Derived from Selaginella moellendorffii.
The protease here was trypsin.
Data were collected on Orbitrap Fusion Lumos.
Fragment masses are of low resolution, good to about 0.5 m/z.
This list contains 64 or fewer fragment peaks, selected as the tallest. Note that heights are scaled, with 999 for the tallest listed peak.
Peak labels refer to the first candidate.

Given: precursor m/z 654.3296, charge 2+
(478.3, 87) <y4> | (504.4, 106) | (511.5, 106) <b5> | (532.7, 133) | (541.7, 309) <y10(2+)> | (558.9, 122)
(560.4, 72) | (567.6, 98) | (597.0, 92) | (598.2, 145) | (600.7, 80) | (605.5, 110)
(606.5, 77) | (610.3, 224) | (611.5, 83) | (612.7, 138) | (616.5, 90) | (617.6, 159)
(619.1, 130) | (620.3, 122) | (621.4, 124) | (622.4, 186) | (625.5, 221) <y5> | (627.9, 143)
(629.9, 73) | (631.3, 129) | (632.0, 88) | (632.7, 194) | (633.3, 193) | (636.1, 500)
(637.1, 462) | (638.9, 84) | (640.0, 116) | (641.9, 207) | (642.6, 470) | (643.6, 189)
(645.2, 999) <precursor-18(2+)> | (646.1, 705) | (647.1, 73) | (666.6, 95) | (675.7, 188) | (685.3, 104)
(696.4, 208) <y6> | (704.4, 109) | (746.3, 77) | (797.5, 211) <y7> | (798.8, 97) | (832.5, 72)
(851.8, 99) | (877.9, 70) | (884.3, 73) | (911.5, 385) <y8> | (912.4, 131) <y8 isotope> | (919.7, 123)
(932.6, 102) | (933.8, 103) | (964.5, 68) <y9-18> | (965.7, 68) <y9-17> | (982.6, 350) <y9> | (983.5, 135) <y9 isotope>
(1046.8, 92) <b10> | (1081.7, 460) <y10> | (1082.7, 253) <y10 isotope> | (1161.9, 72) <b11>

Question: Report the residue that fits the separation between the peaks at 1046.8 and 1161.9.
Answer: Gap 115.1: aspartate (D), residue mass 115.0.

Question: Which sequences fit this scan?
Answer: ILVANTAM[+15.9949]DTDK
Posterior probability: 99%

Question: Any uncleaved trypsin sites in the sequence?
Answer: No site was missed.

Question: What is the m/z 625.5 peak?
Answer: The identity of the m/z 625.5 peak is y5: the last 5 residues (MDTDK), charge 1+.